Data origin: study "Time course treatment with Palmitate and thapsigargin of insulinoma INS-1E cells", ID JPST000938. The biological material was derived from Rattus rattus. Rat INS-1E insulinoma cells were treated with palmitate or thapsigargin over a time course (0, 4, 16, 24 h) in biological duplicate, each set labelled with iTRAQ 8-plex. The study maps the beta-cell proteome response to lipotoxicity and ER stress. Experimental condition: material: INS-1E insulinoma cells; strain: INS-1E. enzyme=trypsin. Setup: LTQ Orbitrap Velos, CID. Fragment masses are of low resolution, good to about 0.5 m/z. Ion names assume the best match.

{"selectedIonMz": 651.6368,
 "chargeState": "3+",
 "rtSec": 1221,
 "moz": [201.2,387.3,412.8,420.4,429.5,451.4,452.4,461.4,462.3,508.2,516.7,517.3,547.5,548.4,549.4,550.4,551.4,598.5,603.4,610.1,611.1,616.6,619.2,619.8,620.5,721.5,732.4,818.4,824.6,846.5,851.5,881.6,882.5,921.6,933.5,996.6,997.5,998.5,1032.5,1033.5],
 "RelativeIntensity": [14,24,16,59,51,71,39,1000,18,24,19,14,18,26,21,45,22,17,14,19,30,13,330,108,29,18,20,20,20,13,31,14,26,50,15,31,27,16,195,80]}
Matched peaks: 461.4 is y5++, 1032.5 is b9+, 1033.5 is b9+ isotope, 451.4 is y1+, 921.6 is y5+, 882.5 is y13++, 732.4 is b6+, 824.6 is y4+, 603.4 is b5+
Sequence: [Acetyl]-M[Oxidation]ERGAENGEPPEM[Oxidation]K[iTRAQ8plex]
Confidence in the match: 99%
PTMs: acetylation on the N-terminus, oxidation on M1, oxidation on M13 and an iTRAQ 8-plex tag on K14; Molecular formula: C72[13C]7H129N22[15N]O30S2; Calculated mass: 1951.8922 Da; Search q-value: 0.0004; Neutral mass: 1951.889 Da; Order taken from the database: E2-A5, N7-E9, P11-M13